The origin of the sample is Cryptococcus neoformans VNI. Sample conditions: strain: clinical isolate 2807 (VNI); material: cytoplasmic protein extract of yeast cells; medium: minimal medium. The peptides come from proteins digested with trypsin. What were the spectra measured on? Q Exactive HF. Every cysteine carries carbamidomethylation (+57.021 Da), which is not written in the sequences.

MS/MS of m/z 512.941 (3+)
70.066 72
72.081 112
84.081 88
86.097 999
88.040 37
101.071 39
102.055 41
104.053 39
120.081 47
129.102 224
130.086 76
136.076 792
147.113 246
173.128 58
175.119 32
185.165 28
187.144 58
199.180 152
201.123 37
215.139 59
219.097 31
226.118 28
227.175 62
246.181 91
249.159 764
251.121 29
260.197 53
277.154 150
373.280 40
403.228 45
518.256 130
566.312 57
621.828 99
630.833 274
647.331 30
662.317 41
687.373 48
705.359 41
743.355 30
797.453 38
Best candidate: YIEANKLCGDIIK [99%]
Mods: only the fixed ones
Chemical formula: C68H113N17O21S
Bond coverage: 7 of 12
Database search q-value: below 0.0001
Source protein: Pyruvate carboxylase (CNAG_05907, J9VP17)
Position in protein: 918-930
Assigned peaks: 84.081 is immonium K-NH3; 86.097 is immonium L/I; 88.040 is immonium D; 102.055 is immonium E; 129.102 is y(1)-H2O; 130.086 is y(1)-NH3; 136.076 is immonium Y; 147.113 is y(1); 187.144 is y(3)^2+; 199.180 is int(II-CO); 227.175 is int(II); 249.159 is a(2); 260.197 is y(2); 277.154 is b(2); 373.280 is y(3); 566.312 is y(10)^2+; 621.828 is y(11)-H2O^2+; 630.833 is y(11)^2+; 687.373 is y(12)^2+; 705.359 is y(6)